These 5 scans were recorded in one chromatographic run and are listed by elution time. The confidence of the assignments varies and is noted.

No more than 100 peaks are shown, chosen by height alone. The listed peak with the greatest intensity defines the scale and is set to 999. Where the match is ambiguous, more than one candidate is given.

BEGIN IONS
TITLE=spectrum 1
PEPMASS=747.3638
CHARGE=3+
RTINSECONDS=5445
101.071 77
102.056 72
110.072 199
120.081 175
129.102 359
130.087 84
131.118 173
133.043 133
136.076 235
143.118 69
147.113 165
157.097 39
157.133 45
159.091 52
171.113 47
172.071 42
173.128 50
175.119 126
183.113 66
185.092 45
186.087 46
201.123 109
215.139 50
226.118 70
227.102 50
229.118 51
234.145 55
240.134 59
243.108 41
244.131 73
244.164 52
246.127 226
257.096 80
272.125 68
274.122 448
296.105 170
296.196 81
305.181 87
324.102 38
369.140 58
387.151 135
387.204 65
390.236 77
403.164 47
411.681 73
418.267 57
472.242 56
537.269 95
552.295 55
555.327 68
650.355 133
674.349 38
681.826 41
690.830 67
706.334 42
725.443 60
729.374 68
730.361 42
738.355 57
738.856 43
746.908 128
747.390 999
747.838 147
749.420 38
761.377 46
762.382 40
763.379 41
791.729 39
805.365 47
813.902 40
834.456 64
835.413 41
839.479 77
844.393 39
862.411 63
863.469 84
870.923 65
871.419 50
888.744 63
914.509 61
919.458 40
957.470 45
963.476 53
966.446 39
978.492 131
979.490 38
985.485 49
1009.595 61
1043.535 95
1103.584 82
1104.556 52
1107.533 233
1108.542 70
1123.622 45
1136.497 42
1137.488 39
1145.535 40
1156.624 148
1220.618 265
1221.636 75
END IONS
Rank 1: N(+0.98)GVDINTC(+57.02)NQNGLNGLHLASK
Assignment confidence: fairly confident, 85%
PTMs: deamidation on N1 and carbamidomethylation on C8 | Protein's organism: Mus musculus | Order not shown by the fragments: N1-V3, C8-Q10, G12-L13, G15-L16
Peak assignments:
y1	147.113
y2	234.145
y3	305.181
y4	418.267
y5	555.327
y7	725.443
y8	839.479
y10	1009.595
y11	1123.622
y14^2+	763.379
y15^2+	813.902
y16^2+	870.923
b3	272.125
b4	387.151
y1-H2O	129.102
y1-NH3	130.087
y4-NH3^2+	201.123
y13-H2O^2+	674.349
y16-NH3^2+	862.411
b4-H2O	369.140
a3	244.131
Imm-Q	101.071
Imm-H	110.072
Imm-C(cam)	133.043
y16^2+ M+1	871.419

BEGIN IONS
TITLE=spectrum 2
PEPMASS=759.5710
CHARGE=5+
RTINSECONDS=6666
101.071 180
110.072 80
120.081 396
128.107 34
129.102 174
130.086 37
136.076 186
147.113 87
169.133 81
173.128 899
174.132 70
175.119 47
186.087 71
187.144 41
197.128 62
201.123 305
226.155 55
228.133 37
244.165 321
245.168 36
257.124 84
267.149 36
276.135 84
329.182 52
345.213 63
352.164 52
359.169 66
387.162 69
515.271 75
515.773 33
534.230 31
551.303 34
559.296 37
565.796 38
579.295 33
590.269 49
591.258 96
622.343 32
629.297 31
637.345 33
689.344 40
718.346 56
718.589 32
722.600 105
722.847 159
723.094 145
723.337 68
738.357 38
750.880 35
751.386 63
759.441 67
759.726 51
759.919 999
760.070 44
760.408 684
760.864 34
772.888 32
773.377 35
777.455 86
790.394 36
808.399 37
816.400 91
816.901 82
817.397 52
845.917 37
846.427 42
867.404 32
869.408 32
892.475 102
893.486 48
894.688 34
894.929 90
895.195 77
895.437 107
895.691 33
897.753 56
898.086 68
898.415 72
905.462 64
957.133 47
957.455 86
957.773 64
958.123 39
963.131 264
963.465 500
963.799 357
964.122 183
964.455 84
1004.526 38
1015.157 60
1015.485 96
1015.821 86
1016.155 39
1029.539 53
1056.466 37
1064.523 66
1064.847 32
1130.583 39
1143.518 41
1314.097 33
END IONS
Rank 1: TVQGAFFGVPVYKDHENC(+57.02)ISGEDITHN(+0.98)GIVYTPK
Assignment confidence: confident, 98%
PTMs: carbamidomethylation on C18 and deamidation on N27 | Protein's organism: Mus musculus | Order not shown by the fragments: T1-V2, G4-F7, Y12-I19, G21-D23, G28-Y31
Peak assignments:
y1	147.113
y2	244.165
y3	345.213
y7	777.455
y8	892.475
y9	1029.539
y9^2+	515.271
y10	1130.583
y10^2+	565.796
y11^2+	622.343
y14^2+	772.888
y15^2+	816.400
y23^3+	897.753
y25^3+	963.131
y27^3+	1015.157
b2	201.123
b3	329.182
b7	751.386
b8	808.399
b10	1004.526
y1-H2O	129.102
y1-NH3	130.086
y2-H2O	226.155
b8-H2O	790.394
a2	173.128
VP-CO internal	169.133
QG internal	186.087
VP internal	197.128
VQ internal	228.133
QGA internal	257.124
GAF internal	276.135
FFG internal	352.164
Imm-Q	101.071
Imm-H	110.072
Imm-F	120.081
Imm-Y	136.076
a2 M+1	174.132
y2 M+1	245.168
y9^2+ M+1	515.773
y15^2+ M+1	816.901
y15^2+ M+2	817.397
y8 M+1	893.486
y23^3+ M+1	898.086
y23^3+ M+2	898.415
y25^3+ M+1	963.465
y25^3+ M+2	963.799
y27^3+ M+1	1015.485
y27^3+ M+2	1015.821
y27^3+ M+3	1016.155

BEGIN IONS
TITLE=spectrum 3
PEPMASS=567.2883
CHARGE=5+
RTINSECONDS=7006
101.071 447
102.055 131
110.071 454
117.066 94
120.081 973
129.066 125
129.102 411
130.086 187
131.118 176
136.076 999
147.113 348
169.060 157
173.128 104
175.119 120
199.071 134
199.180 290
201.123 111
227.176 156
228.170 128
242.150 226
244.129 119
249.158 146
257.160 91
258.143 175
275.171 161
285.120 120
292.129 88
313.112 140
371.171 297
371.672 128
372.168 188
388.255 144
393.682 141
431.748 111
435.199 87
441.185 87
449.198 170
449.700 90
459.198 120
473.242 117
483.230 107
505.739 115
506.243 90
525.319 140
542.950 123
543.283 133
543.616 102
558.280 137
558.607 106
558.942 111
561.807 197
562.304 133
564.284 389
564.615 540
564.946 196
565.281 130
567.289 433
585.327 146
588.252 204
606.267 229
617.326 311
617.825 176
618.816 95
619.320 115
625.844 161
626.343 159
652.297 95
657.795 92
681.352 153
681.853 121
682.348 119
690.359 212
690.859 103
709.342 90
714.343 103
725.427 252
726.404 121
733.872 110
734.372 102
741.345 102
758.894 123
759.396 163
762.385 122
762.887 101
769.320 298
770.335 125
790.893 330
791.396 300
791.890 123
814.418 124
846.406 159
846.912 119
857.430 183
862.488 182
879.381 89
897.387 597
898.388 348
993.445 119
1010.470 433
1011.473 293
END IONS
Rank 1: SFHSFYQLLQGGSEQM(+15.99)LHSLHLQK with an M+1 precursor
Assignment confidence: fairly confident, 90%
PTMs: oxidation on M16 | Protein's organism: Mus musculus | Order not shown by the fragments: S1-H3, L9-Q10, E14-Q15, M16-L17, S19-L20
Peak assignments:
y1	147.113
y2	275.171
y3	388.255
y4	525.319
y6	725.427
y7	862.488
y7^2+	431.748
y9^2+	561.807
y11^2+	690.359
y12^2+	733.872
y13^2+	762.385
y14^2+	790.893
b3	372.168
b4	459.198
b5	606.267
b6	769.320
b7	897.387
b7^2+	449.198
b8	1010.470
b8^2+	505.739
y1-H2O	129.102
y1-NH3	130.086
y2-H2O	257.160
y2-NH3	258.143
y10-NH3^2+	617.326
y11-H2O^2+	681.352
y14-CH4SO^2+	758.894
b4-H2O	441.185
b5-H2O	588.252
b7-H2O	879.381
b8-NH3	993.445
SL-CO internal	173.128
LL-CO internal	199.180
SL internal	201.123
LL internal	227.176
QL internal	242.150
YQ internal	292.129
Imm-Q	101.071
Imm-E	102.055
Imm-H	110.071
Imm-F	120.081
Imm-Y	136.076
b7^2+ M+1	449.700
b8^2+ M+1	506.243
y9^2+ M+1	562.304
y10-NH3^2+ M+1	617.825
y11-H2O^2+ M+1	681.853
y11^2+ M+1	690.859
y12^2+ M+1	734.372
y14-CH4SO^2+ M+1	759.396
y13^2+ M+1	762.887
y14^2+ M+1	791.396
b7 M+1	898.388
b8 M+1	1011.473

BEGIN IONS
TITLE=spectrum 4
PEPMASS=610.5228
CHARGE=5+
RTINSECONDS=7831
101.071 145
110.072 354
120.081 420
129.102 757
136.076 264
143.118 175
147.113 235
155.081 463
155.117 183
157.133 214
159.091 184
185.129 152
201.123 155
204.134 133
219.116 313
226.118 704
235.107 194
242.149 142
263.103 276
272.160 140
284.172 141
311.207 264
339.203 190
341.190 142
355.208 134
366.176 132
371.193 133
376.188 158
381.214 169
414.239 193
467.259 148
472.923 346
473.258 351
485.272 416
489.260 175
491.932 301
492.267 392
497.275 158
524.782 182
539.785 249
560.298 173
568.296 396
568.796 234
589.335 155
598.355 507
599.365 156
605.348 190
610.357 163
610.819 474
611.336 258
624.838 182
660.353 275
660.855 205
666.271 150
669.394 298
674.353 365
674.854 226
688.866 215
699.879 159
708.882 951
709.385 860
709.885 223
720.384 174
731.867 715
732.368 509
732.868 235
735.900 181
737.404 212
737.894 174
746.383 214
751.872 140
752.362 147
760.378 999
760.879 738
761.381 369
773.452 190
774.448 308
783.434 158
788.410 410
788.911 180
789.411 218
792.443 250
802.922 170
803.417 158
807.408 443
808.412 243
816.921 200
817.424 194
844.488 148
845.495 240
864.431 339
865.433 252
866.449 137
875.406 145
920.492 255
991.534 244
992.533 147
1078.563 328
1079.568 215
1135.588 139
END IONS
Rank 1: KVADALANAAGHLDDLPGALSALSD(+57.02)LHAHK
Assignment confidence: doubtful, 25%
Other possibilities: KVADALANAAGHLDD(+57.02)LPGALSALSDLHAHK [doubtful, 25%]; KVADALANAAGHLDDLPGALSALSDLH(+57.02)AHK [doubtful, 5%]
Localization is not certain.
Peak assignments (top candidate):
y1	147.113
y2	284.172
y3	355.208
y4	492.267
y5	605.348
y7	864.431
y8^2+	489.260
y9^2+	524.782
y10	1135.588
y10^2+	568.296
y11^2+	624.838
y12^2+	660.353
y13^2+	688.866
y14^3+	491.932
b4	414.239
b5	485.272
b6	598.355
b7	669.394
b8	783.434
b12^2+	560.298
b14^2+	674.353
b15^2+	731.867
b16^2+	788.410
y1-H2O	129.102
y6-NH3	760.378
b5-H2O	467.259
PGA internal	226.118
GAL internal	242.149
ALS internal	272.160
LPGA internal	339.203
HLD internal	366.176
ADAL internal	371.193
PGALSA internal	497.275
Imm-H	110.072
y10^2+ M+1	568.796
y12^2+ M+1	660.855
b14^2+ M+1	674.854
b15^2+ M+1	732.368
b15^2+ M+2	732.868
y6-NH3 M+1	761.381
b16^2+ M+1	788.911
b16^2+ M+2	789.411
y7 M+1	865.433

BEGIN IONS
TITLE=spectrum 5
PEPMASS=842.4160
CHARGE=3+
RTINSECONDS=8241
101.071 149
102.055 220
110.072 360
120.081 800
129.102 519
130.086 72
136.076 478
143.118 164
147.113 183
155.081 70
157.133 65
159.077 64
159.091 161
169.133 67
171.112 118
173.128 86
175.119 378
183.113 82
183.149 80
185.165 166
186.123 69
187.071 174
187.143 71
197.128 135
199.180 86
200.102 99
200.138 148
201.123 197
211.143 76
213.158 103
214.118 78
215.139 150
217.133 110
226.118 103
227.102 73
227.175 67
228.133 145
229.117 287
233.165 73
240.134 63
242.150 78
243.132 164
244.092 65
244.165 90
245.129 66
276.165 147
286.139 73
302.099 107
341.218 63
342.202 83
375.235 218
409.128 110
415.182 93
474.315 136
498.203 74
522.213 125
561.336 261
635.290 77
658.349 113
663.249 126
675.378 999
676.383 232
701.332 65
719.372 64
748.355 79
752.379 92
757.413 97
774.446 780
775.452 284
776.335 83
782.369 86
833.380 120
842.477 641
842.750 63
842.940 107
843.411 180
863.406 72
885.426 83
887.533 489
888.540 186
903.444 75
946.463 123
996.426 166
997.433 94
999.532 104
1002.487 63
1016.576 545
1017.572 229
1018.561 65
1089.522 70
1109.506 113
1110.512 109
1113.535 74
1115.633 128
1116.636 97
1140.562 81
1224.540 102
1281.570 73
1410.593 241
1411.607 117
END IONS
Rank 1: AVC(+47.98)GFHLGYLDGEVELVNSVVTR
Assignment confidence: fairly confident, 85%
PTMs: trioxidation on C3 | Protein's organism: Mus musculus | Order not shown by the fragments: A1-V2, C3-H6, G8-Y9, S19-V20
Peak assignments:
y1	175.119
y2	276.165
y3	375.235
y5	561.336
y6	675.378
y7	774.446
y8	887.533
y9	1016.576
y10	1115.633
b2	171.112
b6	663.249
b7	776.335
b9	996.426
b10	1109.506
b11	1224.540
b12	1281.570
b13	1410.593
y6-NH3	658.349
y7-NH3	757.413
y9-NH3	999.532
a2	143.118
GE-CO internal	159.077
VT-CO internal	173.128
VT-H2O internal	183.113
LV-CO internal	185.165
VN-CO internal	186.123
GE internal	187.071
VT internal	201.123
LV internal	213.158
VN internal	214.118
EL-CO internal	215.139
LD internal	229.117
EL internal	243.132
LDG internal	286.139
DGE internal	302.099
VEL internal	342.202
LDGE internal	415.182
Imm-E	102.055
Imm-H	110.072
Imm-F	120.081
Imm-Y	136.076
y6 M+1	676.383
y7 M+1	775.452
y8 M+1	888.540
b9 M+1	997.433
y9 M+1	1017.572
b10 M+1	1110.512
y10 M+1	1116.636
b13 M+1	1411.607

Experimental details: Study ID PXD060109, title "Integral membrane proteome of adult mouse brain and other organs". The biological material was derived from Mus musculus. The sample: genotype: wild type; material: lung; extract: integral membrane fraction (carbonate-extracted); time: adult. Proteins were digested with trypsin.